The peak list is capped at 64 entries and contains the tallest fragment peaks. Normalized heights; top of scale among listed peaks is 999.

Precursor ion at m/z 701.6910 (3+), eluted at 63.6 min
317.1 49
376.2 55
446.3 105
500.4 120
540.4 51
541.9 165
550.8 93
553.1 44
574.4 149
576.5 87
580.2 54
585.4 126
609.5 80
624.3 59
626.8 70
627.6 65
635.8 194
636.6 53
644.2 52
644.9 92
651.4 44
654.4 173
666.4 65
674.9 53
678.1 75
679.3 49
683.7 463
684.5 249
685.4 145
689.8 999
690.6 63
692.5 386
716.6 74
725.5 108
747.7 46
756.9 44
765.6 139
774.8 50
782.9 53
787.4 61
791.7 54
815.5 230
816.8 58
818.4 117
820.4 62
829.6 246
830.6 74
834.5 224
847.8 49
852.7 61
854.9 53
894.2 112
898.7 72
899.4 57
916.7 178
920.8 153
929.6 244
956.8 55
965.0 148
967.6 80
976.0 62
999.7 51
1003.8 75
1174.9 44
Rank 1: TRNPANPFTTSTLQQEAAR (99%)
Modifications: none
Chemical formula: C88H143N29O31
Neutral mass: 2102.051 Da
Peak labels: 317.1: y3, 446.3: y4, 574.4: y5, 815.5: y7, 916.7: y8, 1003.8: y9, 553.1: y10 2+, 725.5: y13 2+, 540.4: b5, 654.4: b6, 999.7: b9, 500.4: b9 2+, 550.8: b10 2+, 644.9: b12 2+, 765.6: b14 2+, 829.6: b15 2+, 894.2: b16 2+, 929.6: b17 2+, 965.0: b18 2+, 541.9: b10-H2O 2+, 585.4: b11-H2O 2+, 692.5: b13-H2O 2+, 920.8: b17-H2O 2+

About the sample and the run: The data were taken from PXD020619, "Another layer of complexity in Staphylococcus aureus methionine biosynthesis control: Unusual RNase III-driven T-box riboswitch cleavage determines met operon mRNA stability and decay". Sample from Staphylococcus aureus subsp. aureus str. Newman. Proteolysis: trypsin. Precursor fragmentation: CID. Low-resolution MS/MS; allow 0.5 m/z on fragment masses.